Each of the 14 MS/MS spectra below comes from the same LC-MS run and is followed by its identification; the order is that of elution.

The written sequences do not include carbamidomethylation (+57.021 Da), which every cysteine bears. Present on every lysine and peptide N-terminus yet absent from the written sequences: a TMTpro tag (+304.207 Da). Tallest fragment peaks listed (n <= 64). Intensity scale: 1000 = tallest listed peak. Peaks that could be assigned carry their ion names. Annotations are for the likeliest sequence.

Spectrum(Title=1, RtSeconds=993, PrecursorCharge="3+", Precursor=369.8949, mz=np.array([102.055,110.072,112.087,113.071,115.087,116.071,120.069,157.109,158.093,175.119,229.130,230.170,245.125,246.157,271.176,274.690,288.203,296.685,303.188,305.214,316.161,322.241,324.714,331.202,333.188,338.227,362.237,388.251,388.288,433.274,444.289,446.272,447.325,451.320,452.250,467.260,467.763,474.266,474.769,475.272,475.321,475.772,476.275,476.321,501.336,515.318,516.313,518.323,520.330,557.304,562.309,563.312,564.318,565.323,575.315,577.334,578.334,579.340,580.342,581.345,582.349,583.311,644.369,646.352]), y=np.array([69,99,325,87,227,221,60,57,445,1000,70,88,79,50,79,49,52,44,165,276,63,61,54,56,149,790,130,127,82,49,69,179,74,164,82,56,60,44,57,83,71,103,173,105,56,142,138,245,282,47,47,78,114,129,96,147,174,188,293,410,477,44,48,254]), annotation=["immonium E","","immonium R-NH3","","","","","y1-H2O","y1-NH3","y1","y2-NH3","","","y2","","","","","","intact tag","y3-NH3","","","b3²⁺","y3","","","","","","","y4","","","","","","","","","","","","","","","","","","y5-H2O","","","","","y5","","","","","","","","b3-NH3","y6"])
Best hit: RAELSAR via the M+1 peak
Conf.: 99%
Modifications: only the fixed ones
Intensity explained: 32%
Backbone bonds with an ion: 6 of 6
Precursor neutral mass: 1106.663 Da (M+1 peak)
Order not fixed by the main ion series: none

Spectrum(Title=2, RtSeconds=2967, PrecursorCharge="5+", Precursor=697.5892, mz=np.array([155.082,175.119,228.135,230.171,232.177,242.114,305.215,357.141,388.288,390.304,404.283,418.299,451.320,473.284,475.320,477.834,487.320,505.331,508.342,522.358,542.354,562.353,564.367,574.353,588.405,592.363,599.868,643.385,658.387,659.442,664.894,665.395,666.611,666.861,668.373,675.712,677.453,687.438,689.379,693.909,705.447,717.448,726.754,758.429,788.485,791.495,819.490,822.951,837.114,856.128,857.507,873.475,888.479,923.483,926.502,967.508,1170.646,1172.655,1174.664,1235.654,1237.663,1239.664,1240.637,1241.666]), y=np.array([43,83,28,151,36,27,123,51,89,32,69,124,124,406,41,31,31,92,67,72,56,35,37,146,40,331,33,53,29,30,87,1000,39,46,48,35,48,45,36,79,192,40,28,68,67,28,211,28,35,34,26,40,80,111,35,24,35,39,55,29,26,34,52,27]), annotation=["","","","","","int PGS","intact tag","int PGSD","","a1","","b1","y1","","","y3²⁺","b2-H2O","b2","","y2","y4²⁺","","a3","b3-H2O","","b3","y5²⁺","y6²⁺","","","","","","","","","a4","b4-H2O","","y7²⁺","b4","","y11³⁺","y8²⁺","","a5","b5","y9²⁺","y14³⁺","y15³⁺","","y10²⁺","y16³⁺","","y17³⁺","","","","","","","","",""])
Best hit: LSSLNPGSDEKTEETSDEKAK via the M+2 peak
Conf.: 99%
Modifications: only the fixed ones
Intensity explained: 43%
Backbone bonds with an ion: 18 of 20
Precursor neutral mass: 3482.910 Da (M+2 peak)
Order not fixed by the main ion series: S8-E10

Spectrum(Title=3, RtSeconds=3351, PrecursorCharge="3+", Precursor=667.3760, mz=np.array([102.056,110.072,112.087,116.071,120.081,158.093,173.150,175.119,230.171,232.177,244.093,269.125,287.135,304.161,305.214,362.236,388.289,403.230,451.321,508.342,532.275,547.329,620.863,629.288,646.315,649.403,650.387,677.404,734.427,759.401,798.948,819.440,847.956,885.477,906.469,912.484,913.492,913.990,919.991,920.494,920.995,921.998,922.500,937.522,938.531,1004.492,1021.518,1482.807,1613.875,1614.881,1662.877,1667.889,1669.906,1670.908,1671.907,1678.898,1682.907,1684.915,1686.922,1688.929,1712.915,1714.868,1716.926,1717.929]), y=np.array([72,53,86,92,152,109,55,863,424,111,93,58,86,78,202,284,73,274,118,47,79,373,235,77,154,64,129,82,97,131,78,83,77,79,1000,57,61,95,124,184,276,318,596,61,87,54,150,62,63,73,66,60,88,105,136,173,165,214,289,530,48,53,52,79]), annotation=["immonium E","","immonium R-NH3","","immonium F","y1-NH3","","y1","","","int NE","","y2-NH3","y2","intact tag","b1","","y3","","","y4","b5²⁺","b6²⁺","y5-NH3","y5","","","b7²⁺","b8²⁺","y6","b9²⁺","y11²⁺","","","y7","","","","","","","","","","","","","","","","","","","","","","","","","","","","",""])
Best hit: GPSKDFINEVER via the M+1 peak
Conf.: 99%
Modifications: only the fixed ones
Intensity explained: 45%
Backbone bonds with an ion: 8 of 11
Precursor neutral mass: 1999.106 Da (M+1 peak)
Order not fixed by the main ion series: P2-D5

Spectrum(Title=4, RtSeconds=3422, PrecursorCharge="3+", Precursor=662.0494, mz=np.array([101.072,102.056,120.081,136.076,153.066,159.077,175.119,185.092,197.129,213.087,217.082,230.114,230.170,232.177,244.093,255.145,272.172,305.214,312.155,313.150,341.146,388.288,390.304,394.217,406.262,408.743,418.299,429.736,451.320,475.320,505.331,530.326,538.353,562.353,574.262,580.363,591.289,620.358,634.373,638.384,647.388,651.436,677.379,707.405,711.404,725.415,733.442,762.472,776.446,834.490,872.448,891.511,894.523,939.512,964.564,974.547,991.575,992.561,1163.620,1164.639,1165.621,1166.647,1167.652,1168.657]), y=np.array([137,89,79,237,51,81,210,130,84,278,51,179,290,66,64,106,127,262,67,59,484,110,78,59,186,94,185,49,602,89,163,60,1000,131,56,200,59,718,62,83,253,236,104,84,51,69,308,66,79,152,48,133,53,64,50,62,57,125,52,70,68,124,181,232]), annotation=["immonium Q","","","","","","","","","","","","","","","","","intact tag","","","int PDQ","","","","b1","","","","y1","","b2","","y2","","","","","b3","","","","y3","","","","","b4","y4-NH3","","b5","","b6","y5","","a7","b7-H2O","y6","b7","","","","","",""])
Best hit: TVDLTGTPDQISK via the M+1 peak
Conf.: 99%
Modifications: only the fixed ones
Intensity explained: 49%
Backbone bonds with an ion: 11 of 12
Precursor neutral mass: 1983.126 Da (M+1 peak)
Order not fixed by the main ion series: D9-Q10

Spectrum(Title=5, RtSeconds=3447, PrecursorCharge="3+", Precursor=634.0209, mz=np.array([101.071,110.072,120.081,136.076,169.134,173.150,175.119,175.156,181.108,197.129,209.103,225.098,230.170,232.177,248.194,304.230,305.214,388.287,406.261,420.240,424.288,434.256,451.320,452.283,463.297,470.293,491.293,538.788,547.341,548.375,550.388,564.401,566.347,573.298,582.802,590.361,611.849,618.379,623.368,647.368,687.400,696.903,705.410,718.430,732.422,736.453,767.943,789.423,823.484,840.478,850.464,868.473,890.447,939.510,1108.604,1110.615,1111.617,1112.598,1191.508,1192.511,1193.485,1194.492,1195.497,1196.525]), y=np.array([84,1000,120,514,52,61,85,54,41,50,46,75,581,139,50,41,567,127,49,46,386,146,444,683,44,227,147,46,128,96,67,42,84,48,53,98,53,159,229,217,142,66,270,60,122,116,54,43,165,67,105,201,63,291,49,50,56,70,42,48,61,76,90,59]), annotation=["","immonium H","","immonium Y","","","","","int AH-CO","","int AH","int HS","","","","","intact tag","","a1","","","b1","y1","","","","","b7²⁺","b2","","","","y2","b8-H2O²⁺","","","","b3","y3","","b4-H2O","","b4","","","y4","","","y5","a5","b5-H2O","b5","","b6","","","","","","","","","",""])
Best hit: ELASYAHSLGDK via the M+1 peak
Conf.: 99%
Modifications: only the fixed ones
Intensity explained: 52%
Backbone bonds with an ion: 11 of 11
Precursor neutral mass: 1899.041 Da (M+1 peak)
Order not fixed by the main ion series: none

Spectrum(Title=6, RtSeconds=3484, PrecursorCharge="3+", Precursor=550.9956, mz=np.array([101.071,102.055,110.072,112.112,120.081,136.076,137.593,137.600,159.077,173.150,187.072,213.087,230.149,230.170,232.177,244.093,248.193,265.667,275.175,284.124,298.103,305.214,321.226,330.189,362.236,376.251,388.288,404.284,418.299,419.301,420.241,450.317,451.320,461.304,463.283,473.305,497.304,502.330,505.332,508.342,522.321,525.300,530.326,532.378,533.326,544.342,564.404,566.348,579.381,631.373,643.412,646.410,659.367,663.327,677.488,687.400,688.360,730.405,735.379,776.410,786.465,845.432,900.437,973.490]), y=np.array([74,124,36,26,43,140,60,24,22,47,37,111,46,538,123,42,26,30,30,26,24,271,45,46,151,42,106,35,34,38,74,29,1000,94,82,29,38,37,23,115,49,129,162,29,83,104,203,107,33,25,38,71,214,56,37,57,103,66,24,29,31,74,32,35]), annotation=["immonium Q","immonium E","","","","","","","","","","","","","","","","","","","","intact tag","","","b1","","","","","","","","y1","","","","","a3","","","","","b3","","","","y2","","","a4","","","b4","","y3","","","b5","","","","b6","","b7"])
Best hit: GPAEADQLLK via the M+1 peak
Conf.: 99%
Modifications: only the fixed ones
Intensity explained: 43%
Backbone bonds with an ion: 8 of 9
Precursor neutral mass: 1649.965 Da (M+1 peak)
Order not fixed by the main ion series: P2-A3

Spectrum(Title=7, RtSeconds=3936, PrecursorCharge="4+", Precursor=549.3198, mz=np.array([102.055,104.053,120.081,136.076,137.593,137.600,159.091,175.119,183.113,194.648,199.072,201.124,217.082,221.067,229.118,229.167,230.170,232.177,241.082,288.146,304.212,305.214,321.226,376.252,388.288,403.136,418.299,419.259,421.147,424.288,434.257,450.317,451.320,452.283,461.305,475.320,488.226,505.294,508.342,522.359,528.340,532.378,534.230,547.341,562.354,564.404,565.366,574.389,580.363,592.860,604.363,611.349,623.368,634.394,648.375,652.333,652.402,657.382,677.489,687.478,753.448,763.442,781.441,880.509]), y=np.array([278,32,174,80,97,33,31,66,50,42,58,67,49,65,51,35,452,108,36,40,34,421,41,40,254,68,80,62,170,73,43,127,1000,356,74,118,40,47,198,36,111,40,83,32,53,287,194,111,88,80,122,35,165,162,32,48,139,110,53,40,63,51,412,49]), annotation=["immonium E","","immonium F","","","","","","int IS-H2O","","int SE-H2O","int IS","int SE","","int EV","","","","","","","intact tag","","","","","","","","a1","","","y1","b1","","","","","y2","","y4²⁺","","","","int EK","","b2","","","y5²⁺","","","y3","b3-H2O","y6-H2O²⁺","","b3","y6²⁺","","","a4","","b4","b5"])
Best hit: FISEVEEKDGK via the M+1 peak
Conf.: 99%
Modifications: only the fixed ones
Intensity explained: 57%
Backbone bonds with an ion: 10 of 10
Precursor neutral mass: 2193.250 Da (M+1 peak)
Order not fixed by the main ion series: none

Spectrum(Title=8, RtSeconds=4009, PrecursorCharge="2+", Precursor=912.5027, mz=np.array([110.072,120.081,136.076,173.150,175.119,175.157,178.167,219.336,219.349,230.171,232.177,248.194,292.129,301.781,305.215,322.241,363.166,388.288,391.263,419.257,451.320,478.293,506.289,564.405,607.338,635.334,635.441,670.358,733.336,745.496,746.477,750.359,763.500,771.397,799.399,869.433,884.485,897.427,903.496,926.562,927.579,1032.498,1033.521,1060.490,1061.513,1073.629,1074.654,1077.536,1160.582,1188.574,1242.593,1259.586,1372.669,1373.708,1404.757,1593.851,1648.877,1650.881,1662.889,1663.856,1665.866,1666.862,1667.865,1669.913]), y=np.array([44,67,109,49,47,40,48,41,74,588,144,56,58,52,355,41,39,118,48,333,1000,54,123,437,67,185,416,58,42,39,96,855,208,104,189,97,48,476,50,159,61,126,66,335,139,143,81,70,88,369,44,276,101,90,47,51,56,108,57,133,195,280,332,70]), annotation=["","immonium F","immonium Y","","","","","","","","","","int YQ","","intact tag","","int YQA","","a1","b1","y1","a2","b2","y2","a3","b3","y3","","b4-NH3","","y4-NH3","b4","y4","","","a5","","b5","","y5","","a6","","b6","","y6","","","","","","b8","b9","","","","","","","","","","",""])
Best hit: NSEDFYQALK via the M+1 peak
Conf.: 99%
Modifications: only the fixed ones
Intensity explained: 60%
Backbone bonds with an ion: 9 of 9
Precursor neutral mass: 1822.991 Da (M+1 peak)
Order not fixed by the main ion series: none

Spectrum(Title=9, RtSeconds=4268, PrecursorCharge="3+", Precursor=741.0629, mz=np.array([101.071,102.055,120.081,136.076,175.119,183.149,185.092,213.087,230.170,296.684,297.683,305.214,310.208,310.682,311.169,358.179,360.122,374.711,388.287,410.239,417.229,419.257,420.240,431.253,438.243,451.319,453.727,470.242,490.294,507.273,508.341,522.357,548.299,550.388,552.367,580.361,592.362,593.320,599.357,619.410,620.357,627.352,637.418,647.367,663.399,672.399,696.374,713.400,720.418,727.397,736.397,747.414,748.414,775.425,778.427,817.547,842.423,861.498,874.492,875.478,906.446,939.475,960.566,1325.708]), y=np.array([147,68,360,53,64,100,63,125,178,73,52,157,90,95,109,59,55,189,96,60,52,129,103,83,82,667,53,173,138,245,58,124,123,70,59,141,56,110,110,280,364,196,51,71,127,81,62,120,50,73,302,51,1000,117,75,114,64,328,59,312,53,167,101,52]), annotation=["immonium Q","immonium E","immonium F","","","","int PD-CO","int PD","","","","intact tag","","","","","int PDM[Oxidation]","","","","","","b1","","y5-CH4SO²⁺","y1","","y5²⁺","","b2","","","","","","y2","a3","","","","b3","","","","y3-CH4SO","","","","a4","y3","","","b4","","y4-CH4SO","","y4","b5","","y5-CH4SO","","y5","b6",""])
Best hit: DSIQIVSSFPDM[Oxidation]EK via the M+1 peak
Conf.: 99%
Modifications: oxidation on M12
Intensity explained: 56%
Backbone bonds with an ion: 11 of 13
Precursor neutral mass: 2220.167 Da (M+1 peak)
Order not fixed by the main ion series: S7-F9

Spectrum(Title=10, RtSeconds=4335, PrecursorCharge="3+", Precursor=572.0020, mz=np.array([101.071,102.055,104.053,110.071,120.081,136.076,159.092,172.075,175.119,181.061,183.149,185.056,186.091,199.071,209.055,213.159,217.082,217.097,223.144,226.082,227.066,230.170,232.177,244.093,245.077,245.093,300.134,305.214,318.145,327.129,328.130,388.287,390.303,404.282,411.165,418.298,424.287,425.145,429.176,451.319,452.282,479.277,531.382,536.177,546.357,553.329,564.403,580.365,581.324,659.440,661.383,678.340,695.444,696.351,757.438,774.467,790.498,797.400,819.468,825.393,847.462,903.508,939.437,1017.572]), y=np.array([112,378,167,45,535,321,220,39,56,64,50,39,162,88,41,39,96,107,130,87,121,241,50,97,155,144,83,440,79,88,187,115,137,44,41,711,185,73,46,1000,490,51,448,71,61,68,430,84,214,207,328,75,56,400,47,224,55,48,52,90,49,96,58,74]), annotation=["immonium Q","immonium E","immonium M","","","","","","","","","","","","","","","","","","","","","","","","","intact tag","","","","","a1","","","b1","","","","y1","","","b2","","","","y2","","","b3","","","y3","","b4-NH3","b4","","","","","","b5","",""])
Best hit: LLQDENMLK via the M+2 peak
Conf.: 90%
Next best: LLQDEN[Deamidated]MLK via the M+1 peak (5%)
Modifications: only the fixed ones
Intensity explained: 42%
Backbone bonds with an ion: 8 of 8
Protein match: Plastidial pyruvate kinase 3, chloroplastic (PKP3, Q93Z53)
Species: Arabidopsis thaliana
Precursor neutral mass: 1712.984 Da (M+2 peak)
Order not fixed by the main ion series: none

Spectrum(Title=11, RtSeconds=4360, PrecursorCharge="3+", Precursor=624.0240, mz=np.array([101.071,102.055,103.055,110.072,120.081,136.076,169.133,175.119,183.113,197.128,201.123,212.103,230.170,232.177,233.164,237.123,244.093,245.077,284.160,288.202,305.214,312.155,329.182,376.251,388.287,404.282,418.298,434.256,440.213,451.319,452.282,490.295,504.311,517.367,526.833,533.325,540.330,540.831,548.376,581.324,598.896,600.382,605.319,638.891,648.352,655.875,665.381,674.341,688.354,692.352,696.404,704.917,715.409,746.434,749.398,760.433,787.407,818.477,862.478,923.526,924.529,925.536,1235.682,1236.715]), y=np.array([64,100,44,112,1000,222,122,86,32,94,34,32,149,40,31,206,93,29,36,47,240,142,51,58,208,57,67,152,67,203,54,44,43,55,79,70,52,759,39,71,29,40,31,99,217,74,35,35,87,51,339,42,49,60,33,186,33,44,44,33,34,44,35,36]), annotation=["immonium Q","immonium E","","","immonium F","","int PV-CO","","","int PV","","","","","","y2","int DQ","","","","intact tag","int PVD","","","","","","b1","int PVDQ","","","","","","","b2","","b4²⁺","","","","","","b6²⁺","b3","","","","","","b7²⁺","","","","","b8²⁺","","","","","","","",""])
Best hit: EVDKPVDQIFA via the M+1 peak
Conf.: 99%
Modifications: only the fixed ones
Intensity explained: 58%
Backbone bonds with an ion: 8 of 10
Precursor neutral mass: 1869.050 Da (M+1 peak)
Order not fixed by the main ion series: P5-V6, F10-A11

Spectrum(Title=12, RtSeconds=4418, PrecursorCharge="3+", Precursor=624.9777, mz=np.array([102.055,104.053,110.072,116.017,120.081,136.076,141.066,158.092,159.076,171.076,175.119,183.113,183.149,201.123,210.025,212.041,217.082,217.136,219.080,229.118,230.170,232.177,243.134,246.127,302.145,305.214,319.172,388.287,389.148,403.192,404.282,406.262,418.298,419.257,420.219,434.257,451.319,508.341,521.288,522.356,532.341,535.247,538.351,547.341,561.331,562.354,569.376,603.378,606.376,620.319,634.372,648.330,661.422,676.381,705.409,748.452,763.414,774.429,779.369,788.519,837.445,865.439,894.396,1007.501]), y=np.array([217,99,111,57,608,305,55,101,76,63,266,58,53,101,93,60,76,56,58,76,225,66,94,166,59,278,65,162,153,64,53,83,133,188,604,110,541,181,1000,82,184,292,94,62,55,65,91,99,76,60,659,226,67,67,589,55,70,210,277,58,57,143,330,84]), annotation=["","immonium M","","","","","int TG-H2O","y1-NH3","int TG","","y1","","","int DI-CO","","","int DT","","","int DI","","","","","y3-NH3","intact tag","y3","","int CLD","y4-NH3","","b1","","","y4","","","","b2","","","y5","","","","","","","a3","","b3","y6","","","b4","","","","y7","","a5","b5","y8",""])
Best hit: TDIACLDMLDTGSR via the M+1 peak
Conf.: 99%
Modifications: only the fixed ones
Intensity explained: 53%
Backbone bonds with an ion: 12 of 13
Precursor neutral mass: 1871.911 Da (M+1 peak)
Order not fixed by the main ion series: G12-S13

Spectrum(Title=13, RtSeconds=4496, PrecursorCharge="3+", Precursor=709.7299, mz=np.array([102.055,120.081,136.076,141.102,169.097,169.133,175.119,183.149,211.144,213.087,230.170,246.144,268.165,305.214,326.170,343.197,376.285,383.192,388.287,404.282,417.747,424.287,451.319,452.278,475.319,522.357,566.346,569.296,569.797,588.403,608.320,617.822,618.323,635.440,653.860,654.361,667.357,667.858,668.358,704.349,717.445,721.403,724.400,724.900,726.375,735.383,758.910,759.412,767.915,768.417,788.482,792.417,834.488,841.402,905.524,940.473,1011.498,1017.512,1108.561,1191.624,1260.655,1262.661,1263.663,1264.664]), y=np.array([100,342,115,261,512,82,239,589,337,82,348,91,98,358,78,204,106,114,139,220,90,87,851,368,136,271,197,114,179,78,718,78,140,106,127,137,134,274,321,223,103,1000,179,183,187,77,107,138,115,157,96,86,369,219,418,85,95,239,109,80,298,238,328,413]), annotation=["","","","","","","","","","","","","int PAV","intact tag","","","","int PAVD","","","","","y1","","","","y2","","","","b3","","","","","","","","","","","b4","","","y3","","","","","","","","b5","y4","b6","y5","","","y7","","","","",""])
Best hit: STDLLALPAVDCDK via the M+1 peak
Conf.: 99%
Modifications: only the fixed ones
Intensity explained: 33%
Backbone bonds with an ion: 10 of 13
Precursor neutral mass: 2126.168 Da (M+1 peak)
Order not fixed by the main ion series: S1-D3, P8-A9

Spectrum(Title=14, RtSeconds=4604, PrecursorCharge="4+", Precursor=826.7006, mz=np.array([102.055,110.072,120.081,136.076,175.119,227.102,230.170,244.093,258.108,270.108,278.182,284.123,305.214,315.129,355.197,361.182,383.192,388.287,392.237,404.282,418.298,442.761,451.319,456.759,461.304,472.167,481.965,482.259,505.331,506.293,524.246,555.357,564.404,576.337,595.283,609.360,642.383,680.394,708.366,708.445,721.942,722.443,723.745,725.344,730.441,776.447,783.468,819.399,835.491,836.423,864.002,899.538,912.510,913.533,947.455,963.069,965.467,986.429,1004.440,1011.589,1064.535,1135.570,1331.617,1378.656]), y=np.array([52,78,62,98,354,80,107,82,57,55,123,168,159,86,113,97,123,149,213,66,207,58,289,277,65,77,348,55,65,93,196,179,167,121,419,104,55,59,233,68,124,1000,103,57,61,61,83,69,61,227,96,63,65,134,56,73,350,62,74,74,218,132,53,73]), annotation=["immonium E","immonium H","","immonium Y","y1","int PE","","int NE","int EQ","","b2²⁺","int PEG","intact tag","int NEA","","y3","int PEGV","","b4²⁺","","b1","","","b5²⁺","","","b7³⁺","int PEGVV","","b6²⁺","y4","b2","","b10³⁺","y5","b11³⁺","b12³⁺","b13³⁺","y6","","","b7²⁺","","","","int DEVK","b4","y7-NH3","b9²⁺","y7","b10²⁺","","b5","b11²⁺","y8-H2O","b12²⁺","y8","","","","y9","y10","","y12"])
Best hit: LHLDEVKPEGVVNEAVEQIAYADR via the M+1 peak
Conf.: 95%
Next best: LHLDEVKPEGVVN[Deamidated]EAVEQIAYADR (5%)
Modifications: only the fixed ones
Intensity explained: 77%
Backbone bonds with an ion: 20 of 23
Precursor neutral mass: 3302.773 Da (M+1 peak)
Order not fixed by the main ion series: L3-D4, P8-E9, A22-D23

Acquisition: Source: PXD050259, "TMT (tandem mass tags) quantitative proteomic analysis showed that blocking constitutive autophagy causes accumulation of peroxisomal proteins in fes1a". Sampled organism(s): Arabidopsis thaliana. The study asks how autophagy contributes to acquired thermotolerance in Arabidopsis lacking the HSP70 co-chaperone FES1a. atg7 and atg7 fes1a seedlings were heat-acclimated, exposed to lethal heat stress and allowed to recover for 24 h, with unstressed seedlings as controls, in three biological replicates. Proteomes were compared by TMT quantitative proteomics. Sample details: material: seedlings; medium: MS solid medium. Protease: trypsin. These are HCD spectra acquired on Q Exactive HF.